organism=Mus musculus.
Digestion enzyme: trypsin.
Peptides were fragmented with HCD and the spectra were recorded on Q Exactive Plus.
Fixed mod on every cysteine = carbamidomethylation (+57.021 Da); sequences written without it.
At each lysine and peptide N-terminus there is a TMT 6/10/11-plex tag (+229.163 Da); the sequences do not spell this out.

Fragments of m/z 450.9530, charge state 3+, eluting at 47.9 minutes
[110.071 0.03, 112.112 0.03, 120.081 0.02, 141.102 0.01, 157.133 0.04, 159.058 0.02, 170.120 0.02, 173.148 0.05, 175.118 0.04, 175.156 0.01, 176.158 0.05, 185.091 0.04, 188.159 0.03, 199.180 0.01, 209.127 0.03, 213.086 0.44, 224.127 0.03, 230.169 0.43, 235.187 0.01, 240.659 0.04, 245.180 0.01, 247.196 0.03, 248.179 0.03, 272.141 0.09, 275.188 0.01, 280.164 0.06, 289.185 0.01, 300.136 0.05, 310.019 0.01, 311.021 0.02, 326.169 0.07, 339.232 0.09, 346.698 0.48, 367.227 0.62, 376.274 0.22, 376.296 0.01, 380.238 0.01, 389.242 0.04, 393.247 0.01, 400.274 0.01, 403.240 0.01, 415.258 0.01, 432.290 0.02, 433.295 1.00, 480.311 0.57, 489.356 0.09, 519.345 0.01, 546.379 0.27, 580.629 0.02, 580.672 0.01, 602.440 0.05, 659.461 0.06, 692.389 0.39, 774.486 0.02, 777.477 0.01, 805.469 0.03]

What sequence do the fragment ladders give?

Precursor: m/z 450.9530; charge: 3+; neutral mass: 1349.837 Da.

y series (read from the C-terminus; start 19.018, water plus a proton):
y1 376.274: +357.256 = K(+229.16)
y2 433.295: +57.021 = G
y3 546.379: +113.084 = L/I
y4 659.461: +113.082 = L/I
y5 774.486: +115.025 = D
Delta mass, final y ion to intact peptide (MH+): 576.36 = residues not identified by this step

b ions: N-terminus first, starting mass one proton (1.007):
b1 367.227: +366.220 = H with the terminal +229.16
b2 480.311: +113.084 = L/I
b4 692.389: +212.078 = a gap that could be D + P
b5 805.469: +113.080 = L/I
Beyond the last b ion, up to the whole peptide (MH+, less water): 527.36 = residues not identified by this step

The complement of y 774.486 lies 97.05 from b 480.311: P

The matching sequence is HLPDLLGK, which has a calculated mass of 1349.844 Da. The ladders do not distinguish L from I.

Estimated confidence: near certain
Peak assignments: 433.30 -> y_2 | 367.23 -> b_1 | 480.31 -> b_2 | 346.70 -> b_4^2+ | 213.09 -> internal PD | 230.17 -> intact tag | 692.39 -> b_4 | 546.38 -> y_3 | 376.27 -> y_1 | 339.23 -> a_1 | 326.17 -> internal LPD | 659.46 -> y_4 | 240.66 -> b_2^2+ | 185.09 -> internal PD-CO | 110.07 -> immonium H | 805.47 -> b_5 | 774.49 -> y_5 | 777.48 -> a_5 | 289.19 -> b_3^2+ | 403.24 -> b_5^2+